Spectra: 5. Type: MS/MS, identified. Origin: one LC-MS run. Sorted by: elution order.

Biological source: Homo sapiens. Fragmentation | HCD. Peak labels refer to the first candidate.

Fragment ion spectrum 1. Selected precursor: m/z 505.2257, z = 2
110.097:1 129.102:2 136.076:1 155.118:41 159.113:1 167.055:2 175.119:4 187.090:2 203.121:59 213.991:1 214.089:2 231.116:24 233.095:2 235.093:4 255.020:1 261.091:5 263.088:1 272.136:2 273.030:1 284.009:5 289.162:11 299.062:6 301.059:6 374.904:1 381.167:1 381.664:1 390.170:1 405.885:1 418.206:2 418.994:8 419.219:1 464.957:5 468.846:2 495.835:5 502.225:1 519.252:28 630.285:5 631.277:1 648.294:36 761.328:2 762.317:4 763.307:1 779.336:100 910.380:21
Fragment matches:
y1 175.119
a2 203.121
b2 231.116
int ME-CO 233.095
int MM-CO 235.093
int ME 261.091
int MM 263.088
y2-NH3 272.136
y2 289.162
y6-H2O^2 381.167
y6^2 390.170
y3 418.206
y4-NH3 502.225
y4 519.252
y5-H2O 630.285
y5 648.294
y6-H2O 761.328
y6-NH3 762.317
y6 779.336
y7 910.380
Sequences that fit:
- VMMETENR, probability 0.99
Modified residues: none
Chemical formula: C39H68N12O15S2
Bond coverage: 7 of 7
Precursor neutral mass: 1008.437 Da
Order taken from the database: none

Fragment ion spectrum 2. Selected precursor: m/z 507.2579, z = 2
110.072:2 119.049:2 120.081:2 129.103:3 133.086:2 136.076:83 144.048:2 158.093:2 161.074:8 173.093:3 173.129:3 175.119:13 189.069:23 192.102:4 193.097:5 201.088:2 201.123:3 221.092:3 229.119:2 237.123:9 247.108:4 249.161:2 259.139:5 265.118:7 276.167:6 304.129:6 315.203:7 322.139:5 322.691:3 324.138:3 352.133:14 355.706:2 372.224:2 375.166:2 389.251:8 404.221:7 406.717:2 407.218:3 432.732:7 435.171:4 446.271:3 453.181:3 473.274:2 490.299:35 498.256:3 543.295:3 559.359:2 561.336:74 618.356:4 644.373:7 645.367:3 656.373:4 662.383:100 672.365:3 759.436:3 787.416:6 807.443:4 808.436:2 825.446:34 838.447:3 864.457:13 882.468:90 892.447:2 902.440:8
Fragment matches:
imm Y 136.076
y1-NH3 158.093
a2 161.074
int TA 173.093
y1 175.119
b2 189.069
int GY-CO 193.097
int GY 221.092
int YT-CO 237.123
int YT-H2O 247.108
y2-NH3 259.139
int YT 265.118
y2 276.167
int GYT-H2O 304.129
int GYT 322.139
y6-H2O^2 322.691
a3 324.138
b3 352.133
y3-NH3 372.224
y3 389.251
y7-H2O^2 404.221
y8-H2O^2 432.732
b4-H2O 435.171
b4 453.181
y4-NH3 473.274
y4 490.299
precursor-H2O^2 498.256
y5 561.336
y6-H2O 644.373
y6 662.383
y7-H2O 807.443
y7 825.446
y8-H2O 864.457
y8 882.468
Sequences that fit:
- MGYTATLTR, probability 0.99
Modified residues: none
Chemical formula: C43H72N12O14S
Bond coverage: 8 of 8
Precursor neutral mass: 1012.501 Da
Order taken from the database: none

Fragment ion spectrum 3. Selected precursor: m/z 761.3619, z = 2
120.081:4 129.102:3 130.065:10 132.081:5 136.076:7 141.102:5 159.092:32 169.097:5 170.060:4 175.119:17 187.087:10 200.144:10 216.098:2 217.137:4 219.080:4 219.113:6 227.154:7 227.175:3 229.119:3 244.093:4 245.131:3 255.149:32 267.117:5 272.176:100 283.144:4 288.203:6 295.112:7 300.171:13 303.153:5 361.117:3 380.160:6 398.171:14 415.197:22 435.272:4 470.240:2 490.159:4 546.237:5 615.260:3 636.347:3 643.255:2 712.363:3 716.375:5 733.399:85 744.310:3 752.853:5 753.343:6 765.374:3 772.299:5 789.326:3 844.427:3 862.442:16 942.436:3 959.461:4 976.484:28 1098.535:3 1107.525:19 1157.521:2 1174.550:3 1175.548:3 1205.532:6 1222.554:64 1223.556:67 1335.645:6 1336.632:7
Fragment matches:
imm F 120.081
imm W 159.092
y1 175.119
int NE-CO 216.098
int ID 229.119
int NE 244.093
a2 272.176
y2 288.203
b2 300.171
int DMN 361.117
b3 415.197
y3 435.272
int DMNE 490.159
b4 546.237
y5 636.347
b5-NH3 643.255
y6-NH3 716.375
y6 733.399
precursor-NH3^2 752.853
b6-NH3 772.299
b6 789.326
y7-H2O 844.427
y7 862.442
y8-NH3 959.461
y8 976.484
y9 1107.525
y10-NH3 1205.532
y10 1222.554
y10 iso1 1223.556
y11 1335.645
Sequences that fit:
- WIDMNEPSNFIR, probability 0.99
Modified residues: none
Chemical formula: C68H100N18O20S
Bond coverage: 10 of 11
Precursor neutral mass: 1520.709 Da
Order taken from the database: S8-N9

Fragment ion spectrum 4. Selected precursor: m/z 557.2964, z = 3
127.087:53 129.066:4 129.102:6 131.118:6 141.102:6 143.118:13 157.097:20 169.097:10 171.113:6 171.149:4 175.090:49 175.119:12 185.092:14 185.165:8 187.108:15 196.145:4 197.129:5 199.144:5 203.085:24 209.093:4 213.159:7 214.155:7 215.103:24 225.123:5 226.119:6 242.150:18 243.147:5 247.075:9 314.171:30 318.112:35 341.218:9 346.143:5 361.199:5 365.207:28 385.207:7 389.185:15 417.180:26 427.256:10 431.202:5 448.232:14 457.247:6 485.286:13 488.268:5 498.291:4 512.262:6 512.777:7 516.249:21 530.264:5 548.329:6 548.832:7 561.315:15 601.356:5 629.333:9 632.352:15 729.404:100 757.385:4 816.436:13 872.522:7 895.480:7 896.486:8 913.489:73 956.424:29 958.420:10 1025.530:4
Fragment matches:
int PA-CO 141.102
int PS-CO 157.097
int PA 169.097
int VV-CO 171.149
a2 175.090
y1 175.119
int PS 185.092
int VL-CO 185.165
int DV-CO 187.108
int VV 199.144
b2 203.085
int VL 213.159
int LQ-CO 214.155
int DV 215.103
int QP 226.119
int LQ 242.150
int MD 247.075
int DVV 314.171
b3 318.112
int VLQ 341.218
int MDV 346.143
y2 361.199
y6^2 365.207
a4 389.185
b4 417.180
int DVVL 427.256
y3-NH3 431.202
y3 448.232
y8^2 457.247
b5 516.249
y4 561.315
b6 629.333
y5 632.352
y6 729.404
b7 757.385
y7 816.436
y8-H2O 895.480
y8 913.489
Sequences that fit:
- AMDVVLQPSPALSWR, probability 0.99
Modified residues: none
Chemical formula: C75H120N20O21S
Bond coverage: 13 of 14
Precursor neutral mass: 1668.867 Da
Order taken from the database: A1-M2

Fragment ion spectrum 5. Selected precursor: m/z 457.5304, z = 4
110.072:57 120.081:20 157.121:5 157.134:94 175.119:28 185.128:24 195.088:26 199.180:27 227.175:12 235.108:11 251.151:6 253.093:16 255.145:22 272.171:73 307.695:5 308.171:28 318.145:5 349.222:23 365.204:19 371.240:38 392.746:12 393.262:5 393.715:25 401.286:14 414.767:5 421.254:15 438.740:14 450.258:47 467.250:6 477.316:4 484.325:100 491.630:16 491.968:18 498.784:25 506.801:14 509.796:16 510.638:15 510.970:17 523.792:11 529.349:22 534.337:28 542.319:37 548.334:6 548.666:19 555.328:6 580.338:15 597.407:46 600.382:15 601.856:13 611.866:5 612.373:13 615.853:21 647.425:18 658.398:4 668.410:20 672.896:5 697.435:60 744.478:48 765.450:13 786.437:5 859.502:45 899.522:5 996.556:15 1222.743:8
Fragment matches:
imm H 110.072
imm F 120.081
a2 157.134
y1 175.119
b2 185.128
int GH 195.088
int LL-CO 199.180
int LL 227.175
int HI 251.151
int HD 253.093
y2-NH3 255.145
y2 272.171
int LGH 308.171
y3 371.240
y7-H2O^2 421.254
int HILL 477.316
y4 484.325
y12^3 491.630
y12^3 iso1 491.968
y8^2 498.784
y13^3 510.638
y13^3 iso1 510.970
b10^2 542.319
y14^3 548.334
y9^2 555.328
y5 597.407
y10^2 611.866
b11^2 615.853
y11^2 668.410
y6 744.478
y13^2 765.450
y7 859.502
y8 996.556
Sequences that fit:
- ALLGHILLHDFLLVPR, probability 0.99
Modified residues: none
Chemical formula: C88H143N23O19
Bond coverage: 14 of 15
Precursor neutral mass: 1826.092 Da
Order taken from the database: A1-L2